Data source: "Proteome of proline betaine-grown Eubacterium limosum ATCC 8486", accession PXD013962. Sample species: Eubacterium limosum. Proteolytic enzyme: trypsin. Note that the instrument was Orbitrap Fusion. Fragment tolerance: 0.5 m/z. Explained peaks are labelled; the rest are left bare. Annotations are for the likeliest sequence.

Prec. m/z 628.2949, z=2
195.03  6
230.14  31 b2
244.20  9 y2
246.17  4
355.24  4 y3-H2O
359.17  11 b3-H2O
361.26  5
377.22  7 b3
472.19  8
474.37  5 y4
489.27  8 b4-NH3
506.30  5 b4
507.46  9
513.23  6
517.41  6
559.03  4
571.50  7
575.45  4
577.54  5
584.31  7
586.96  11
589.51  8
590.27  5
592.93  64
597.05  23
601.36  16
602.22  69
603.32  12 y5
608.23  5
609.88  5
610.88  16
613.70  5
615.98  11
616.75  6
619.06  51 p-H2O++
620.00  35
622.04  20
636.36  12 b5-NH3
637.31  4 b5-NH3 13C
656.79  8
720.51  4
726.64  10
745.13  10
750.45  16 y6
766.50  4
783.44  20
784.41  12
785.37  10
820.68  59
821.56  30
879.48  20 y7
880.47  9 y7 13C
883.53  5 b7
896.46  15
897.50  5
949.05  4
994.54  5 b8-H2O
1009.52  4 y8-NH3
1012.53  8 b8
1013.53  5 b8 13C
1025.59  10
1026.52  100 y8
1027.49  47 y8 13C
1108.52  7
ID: TQFEFETEPK, probability 0.99
Modified residues: none | Monoisotopic mass: 1254.5768 Da | Mass error: -1.3 ppm | Explained intensity: 40% | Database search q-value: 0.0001 | From protein: Glycosyltransferase 2-like domain-containing protein (B2M23_07245, A0AAC9QTM3) | Protein's organism: Eubacterium limosum